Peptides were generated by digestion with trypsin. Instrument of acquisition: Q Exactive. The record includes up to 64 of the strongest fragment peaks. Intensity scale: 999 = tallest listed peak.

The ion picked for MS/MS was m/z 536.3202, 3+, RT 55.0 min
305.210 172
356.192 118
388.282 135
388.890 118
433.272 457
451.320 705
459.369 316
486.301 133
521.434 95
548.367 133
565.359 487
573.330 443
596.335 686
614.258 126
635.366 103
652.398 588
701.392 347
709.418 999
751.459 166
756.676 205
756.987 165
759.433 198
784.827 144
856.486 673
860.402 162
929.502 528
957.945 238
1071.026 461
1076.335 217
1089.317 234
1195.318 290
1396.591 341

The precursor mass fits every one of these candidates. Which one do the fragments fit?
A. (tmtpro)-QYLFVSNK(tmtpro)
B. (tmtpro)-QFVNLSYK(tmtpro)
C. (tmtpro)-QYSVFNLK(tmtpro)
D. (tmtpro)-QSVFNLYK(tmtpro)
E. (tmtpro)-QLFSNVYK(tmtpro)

Answer: A

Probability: 0.99
Identified fragments: 433.272 (b1) | 451.320 (y1) | 565.359 (y2) | 596.335 (b2) | 635.366 (y3-NH3) | 652.398 (y3) | 709.418 (b3) | 751.459 (y4) | 856.486 (b4)